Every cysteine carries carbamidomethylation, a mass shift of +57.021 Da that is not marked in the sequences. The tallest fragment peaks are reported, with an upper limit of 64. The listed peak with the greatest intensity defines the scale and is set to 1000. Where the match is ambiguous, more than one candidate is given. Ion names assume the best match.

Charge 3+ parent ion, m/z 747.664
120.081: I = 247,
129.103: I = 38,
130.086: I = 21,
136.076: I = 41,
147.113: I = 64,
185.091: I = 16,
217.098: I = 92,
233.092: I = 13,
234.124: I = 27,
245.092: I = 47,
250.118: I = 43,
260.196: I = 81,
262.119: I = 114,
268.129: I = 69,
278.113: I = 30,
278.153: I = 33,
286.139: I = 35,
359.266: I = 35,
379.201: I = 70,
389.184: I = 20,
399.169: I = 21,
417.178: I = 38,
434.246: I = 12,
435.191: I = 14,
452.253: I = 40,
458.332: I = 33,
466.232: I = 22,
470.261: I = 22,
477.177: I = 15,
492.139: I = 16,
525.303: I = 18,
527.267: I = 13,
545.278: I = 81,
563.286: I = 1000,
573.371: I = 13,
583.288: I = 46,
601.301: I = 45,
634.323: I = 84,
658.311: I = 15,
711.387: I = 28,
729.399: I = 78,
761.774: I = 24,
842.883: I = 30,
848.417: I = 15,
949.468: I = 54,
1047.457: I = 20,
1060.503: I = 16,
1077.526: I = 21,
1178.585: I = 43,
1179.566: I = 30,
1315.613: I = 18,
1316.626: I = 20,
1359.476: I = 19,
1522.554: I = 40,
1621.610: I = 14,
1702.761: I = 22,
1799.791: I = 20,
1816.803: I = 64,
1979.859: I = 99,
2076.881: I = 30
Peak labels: 120.081 = F immonium; 129.103 = y1-18; 130.086 = y1-17; 136.076 = Y immonium; 147.113 = y1; 234.124 = a2; 245.092 = b2-17; 260.196 = y2; 262.119 = b2; 359.266 = y3; 458.332 = y4; 466.232 = y8-18(2+); 492.139 = internal-TCDD; 658.311 = y11(2+); 842.883 = y14-18(2+); 848.417 = y7; 949.468 = y8; 1047.457 = y17(2+); 1060.503 = y9-17; 1077.526 = y9; 1178.585 = y10; 1702.761 = y14; 1799.791 = y15-17; 1816.803 = y15; 1979.859 = y16; 2076.881 = b17-18
Proposed sequence: FNYNEEEHTQTCDDVVLK [0.99]
Modifications: only the fixed ones
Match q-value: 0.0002
Protein's organism: Trichoplusia ni

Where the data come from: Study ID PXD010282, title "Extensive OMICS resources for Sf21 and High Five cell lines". The study's record names Spodoptera frugiperda and Trichoplusia ni. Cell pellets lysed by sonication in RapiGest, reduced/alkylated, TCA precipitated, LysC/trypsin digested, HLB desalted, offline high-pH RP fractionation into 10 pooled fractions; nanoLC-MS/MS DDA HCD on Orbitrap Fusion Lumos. Recorded for this sample: strain: High Five; material: cells; extract: tryptic peptides, high pH reversed-phase prefractionated; method: MaxQuant Andromeda peak list, HCD FTMS. The proteins were cleaved with trypsin. Peaks come from MaxQuant's processed lists, in which most multiply charged fragments are given as 1+.